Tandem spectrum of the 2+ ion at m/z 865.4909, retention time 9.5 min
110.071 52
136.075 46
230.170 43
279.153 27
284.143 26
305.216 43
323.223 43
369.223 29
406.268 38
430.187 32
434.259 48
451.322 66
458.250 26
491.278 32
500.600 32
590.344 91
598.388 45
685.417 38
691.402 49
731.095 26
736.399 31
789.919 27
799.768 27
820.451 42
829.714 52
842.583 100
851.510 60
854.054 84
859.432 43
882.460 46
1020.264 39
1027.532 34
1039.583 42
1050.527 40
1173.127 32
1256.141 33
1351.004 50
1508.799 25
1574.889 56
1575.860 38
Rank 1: [+304.2071]-EGVTPWASFK[+304.2071]
Posterior probability: 0.99
PTMs: a TMTpro tag on the N-terminus and a TMTpro tag on K10 | Elemental formula: C69[13C]14H126N14[15N]4O21 | Matched intensity: 28% | Bond coverage: 7 of 9 | Observed mass: 1728.967 Da | Residues the ladder does not order: P5-A7
Peaks accounted for: 305.216 cleaved tag; 406.268 a1; 434.259 b1; 451.322 y1; 491.278 b2; 590.344 b3; 598.388 y2; 685.417 y3; 691.402 b4; 1039.583 y6

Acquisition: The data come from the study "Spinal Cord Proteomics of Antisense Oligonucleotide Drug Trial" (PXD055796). The analysed material came from Homo sapiens. Recorded for this sample: run type: fraction series; material: spinal cord tissue; extract: high-pH reversed-phase peptide fraction; fraction: 23. The digest was prepared with trypsin. Fragmentation: HCD; instrument: Orbitrap Astral.